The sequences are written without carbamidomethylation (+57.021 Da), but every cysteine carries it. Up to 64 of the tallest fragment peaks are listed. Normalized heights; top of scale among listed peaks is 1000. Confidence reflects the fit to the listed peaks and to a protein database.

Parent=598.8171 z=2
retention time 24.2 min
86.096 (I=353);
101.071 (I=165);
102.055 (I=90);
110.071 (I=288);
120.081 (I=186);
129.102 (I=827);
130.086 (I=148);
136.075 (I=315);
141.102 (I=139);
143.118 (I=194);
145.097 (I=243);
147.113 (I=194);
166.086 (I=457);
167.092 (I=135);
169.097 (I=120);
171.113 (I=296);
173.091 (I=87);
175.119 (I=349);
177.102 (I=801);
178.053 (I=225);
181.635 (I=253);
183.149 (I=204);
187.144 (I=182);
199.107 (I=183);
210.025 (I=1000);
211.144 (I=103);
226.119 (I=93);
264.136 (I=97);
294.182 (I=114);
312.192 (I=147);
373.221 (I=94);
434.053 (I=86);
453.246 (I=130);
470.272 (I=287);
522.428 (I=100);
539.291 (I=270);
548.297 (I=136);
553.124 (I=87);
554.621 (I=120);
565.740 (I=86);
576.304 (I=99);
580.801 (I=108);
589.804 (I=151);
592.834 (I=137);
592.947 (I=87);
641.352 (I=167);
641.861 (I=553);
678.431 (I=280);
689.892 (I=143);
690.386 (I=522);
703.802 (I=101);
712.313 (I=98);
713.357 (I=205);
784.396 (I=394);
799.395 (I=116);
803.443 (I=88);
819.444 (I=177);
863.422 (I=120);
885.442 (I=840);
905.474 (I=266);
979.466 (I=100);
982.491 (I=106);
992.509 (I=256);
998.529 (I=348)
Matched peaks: immonium L/I = 86.096, immonium Q = 101.071, a2 = 171.113, y1 = 175.119, b2 = 199.107, b3-H2O = 294.182, b3 = 312.192, y3 = 373.221, y4-NH3 = 453.246, y4 = 470.272, y10-H2O 2+ = 539.291, y10 2+ = 548.297, y6 = 713.357, y7 = 784.396, y8 = 885.442, y9 = 998.529
Peptide call: TPLTADQPPTR, near certain
Monoisotopic mass: 1195.6197 Da
Cleavages seen: 8 of 10
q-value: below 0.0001
Species: Mus musculus
Observed mass: 1195.620 Da

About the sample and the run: The sample under study is from Mus musculus. The sample: material: keratinocytes; genotype: Cre-inducible TurboID-MAP3K1 transgenic. Proteolysis was carried out with trypsin. For these measurements the instrument was Orbitrap Eclipse and fragmentation was done by HCD.